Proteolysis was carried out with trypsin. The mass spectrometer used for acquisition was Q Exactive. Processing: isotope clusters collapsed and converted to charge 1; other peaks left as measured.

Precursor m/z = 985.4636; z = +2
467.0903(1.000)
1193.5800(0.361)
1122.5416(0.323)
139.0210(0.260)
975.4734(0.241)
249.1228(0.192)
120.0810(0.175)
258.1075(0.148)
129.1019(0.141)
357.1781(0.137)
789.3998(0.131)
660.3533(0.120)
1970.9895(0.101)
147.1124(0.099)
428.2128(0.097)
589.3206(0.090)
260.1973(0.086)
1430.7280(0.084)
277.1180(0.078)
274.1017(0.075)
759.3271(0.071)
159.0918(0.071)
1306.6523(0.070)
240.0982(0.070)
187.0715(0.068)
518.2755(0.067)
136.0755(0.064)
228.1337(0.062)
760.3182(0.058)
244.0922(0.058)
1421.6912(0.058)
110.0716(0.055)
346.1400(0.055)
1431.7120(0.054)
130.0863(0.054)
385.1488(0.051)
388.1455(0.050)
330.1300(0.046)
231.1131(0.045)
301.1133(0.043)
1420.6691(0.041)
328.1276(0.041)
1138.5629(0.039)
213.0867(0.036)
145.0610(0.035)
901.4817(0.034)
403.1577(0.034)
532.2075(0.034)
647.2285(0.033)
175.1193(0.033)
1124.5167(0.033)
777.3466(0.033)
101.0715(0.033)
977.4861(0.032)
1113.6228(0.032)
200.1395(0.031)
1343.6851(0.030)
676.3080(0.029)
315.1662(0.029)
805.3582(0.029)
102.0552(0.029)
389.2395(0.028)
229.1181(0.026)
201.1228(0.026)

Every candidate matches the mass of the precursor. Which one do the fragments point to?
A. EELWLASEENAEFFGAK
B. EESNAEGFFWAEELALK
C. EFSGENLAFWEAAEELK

C.

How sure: 99%
Identified fragments: 1193.5800 is y(10) | 1122.5416 is y(9) | 975.4734 is y(8) | 249.1228 is a(2) | 120.0810 is F immonium | 129.1019 is y(1)-H2O | 357.1781 is int(ENL) | 789.3998 is y(7) | 660.3533 is y(6) | 147.1124 is y(1) | 428.2128 is int(ENLA) | 589.3206 is y(5) | 260.1973 is y(2) | 277.1180 is b(2) | 274.1017 is int(SGE) | 759.3271 is b(7)-H2O | 159.0918 is W immonium | 1306.6523 is y(11) | 187.0715 is int(GE) | 518.2755 is y(4) | 228.1337 is int(NL) | 760.3182 is b(7)-NH3 | 244.0922 is int(EN) | 346.1400 is b(3)-H2O | 130.0863 is y(1)-NH3 | 388.1455 is int(SGEN) | 330.1300 is int(AEE) | 301.1133 is int(GEN) | 145.0610 is int(SG) | 403.1577 is b(4)-H2O | 532.2075 is b(5)-H2O | 647.2285 is b(6)-NH3 | 777.3466 is b(7) | 200.1395 is int(NL-CO) | 102.0552 is a(1) | 389.2395 is y(3)